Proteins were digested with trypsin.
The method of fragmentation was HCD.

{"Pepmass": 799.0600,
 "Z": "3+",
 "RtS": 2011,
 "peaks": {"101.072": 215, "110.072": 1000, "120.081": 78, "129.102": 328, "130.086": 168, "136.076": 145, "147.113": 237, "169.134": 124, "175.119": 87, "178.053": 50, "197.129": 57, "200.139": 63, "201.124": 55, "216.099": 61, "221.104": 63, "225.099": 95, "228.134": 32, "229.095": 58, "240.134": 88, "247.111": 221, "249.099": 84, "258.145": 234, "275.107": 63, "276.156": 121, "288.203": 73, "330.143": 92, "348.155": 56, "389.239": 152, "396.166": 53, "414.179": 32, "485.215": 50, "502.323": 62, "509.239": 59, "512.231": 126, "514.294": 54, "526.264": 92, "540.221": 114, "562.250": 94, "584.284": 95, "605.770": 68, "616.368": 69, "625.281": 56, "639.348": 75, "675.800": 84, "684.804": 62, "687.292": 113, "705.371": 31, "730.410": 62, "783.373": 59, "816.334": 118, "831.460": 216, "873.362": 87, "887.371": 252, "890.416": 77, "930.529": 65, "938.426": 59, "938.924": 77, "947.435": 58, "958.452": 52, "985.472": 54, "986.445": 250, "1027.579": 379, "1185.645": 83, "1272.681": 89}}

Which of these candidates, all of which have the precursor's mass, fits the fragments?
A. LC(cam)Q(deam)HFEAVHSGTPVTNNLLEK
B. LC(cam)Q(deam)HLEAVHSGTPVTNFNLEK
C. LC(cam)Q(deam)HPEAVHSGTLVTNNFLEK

Choice A (LC(cam)Q(deam)HFEAVHSGTPVTNNLLEK). b and y ions matched in the spectrum: 23 for A, 4 for B and 4 for C.

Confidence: 99%
Identified fragments: 147.11 = y1, 276.16 = y2, 389.24 = y3, 502.32 = y4, 616.37 = y5, 730.41 = y6, 831.46 = y7, 930.53 = y8, 1027.58 = y9, 514.29 = y9^2, 1185.65 = y11, 1272.68 = y12, 705.37 = y13^2, 540.22 = b4, 687.29 = b5, 816.33 = b6, 887.37 = b7, 986.45 = b8, 562.25 = b9^2, 605.77 = b10^2, 684.80 = b12^2, 890.42 = b16^2, 947.44 = b17^2, 129.10 = y1-18, 130.09 = y1-17, 258.15 = y2-18, 485.22 = b8-17^2, 625.28 = b11-18^2, 675.80 = b12-18^2, 938.43 = b17-18^2, 938.92 = b17-17^2, 512.23 = a4, 958.45 = a8, 169.13 = internal-PV-28, 197.13 = internal-PV, 200.14 = internal-NL-28, 201.12 = internal-VT, 216.10 = internal-TN, 225.10 = internal-HS, 228.13 = internal-NL, 229.10 = internal-NN, 330.14 = internal-TNN, 348.16 = internal-FEA, 414.18 = internal-Q(deam)HF, 526.26 = internal-PVTNN, 639.35 = internal-PVTNNL, 110.07 = immonium H, 120.08 = immonium F